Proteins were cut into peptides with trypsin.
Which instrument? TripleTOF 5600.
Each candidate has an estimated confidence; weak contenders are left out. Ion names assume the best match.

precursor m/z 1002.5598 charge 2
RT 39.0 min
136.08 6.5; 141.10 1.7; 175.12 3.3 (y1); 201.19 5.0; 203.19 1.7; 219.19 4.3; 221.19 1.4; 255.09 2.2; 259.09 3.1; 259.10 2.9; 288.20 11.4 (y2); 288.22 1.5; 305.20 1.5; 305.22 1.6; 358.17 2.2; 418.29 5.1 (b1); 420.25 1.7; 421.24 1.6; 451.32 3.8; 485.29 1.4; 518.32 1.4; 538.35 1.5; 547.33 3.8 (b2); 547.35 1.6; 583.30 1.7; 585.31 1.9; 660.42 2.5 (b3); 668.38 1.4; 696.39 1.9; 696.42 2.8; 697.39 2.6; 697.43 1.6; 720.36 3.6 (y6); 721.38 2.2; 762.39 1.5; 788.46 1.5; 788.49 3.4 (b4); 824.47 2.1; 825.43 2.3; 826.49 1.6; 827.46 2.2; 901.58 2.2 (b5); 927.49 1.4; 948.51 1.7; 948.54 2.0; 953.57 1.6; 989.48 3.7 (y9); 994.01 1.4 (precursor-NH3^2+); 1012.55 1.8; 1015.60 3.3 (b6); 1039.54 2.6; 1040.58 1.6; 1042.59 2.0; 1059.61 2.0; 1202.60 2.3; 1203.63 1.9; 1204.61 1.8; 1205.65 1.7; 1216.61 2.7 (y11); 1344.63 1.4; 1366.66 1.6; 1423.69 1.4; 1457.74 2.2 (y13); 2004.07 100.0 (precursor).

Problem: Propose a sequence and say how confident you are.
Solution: (+304.21)-LELQLNPGDSVMDIR
Match confidence: near certain

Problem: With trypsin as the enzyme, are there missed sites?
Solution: No missed sites.

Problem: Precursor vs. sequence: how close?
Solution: The theoretical m/z is 1002.5405, which gives an error of +19.3 ppm.

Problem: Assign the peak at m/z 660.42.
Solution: At m/z 660.42 the ion is b3, which denotes the first 3 residues (LEL), charge 1+.

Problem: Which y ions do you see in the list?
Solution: y1, y2, y6, y9, y11 and y13.